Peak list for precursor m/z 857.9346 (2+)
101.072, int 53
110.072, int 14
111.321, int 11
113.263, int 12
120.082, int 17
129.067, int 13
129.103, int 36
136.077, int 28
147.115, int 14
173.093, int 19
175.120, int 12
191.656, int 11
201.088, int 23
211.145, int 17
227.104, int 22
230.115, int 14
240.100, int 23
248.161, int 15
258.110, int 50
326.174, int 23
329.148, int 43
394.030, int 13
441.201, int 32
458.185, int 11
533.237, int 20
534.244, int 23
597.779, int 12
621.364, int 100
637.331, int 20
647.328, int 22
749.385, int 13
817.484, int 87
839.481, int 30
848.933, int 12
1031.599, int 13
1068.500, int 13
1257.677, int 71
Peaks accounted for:
  101.072 Q immonium
  129.103 y1-H2O
  136.077 Y immonium
  147.115 y1
  173.093 a2
  201.088 b2
  227.104 internal EP
  230.115 internal EQ-CO
  240.100 internal EQ-H2O
  248.161 y2
  258.110 internal EQ
  326.174 internal PEV
  329.148 b3
  441.201 internal PEVD
  458.185 b4
  621.364 y5
  749.385 y13-NH3++
  817.484 y7
  848.933 precursor-H2O++
  1257.677 y11
Assignment: AEQEPEVDPVPYITK
Match probability: 99%
Elemental formula: C77H119N17O27; Precursor mass error: +5.0 ppm; Explained intensity: 71%; Cleavages seen: 7 of 14; Protein match: Cell division control protein 48 (CDC48, P25694); Protein positions: 741-755; Taxon: Saccharomyces cerevisiae; Precursor neutral mass: 1713.855 Da

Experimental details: The biological source of the sample is Saccharomyces cerevisiae. Recorded for this sample: material: mitochondria; genotype: fmp40 deletion; method: Orbitrap Exploris 480, DDA positive mode. Digestion: trypsin. Fragmented using HCD.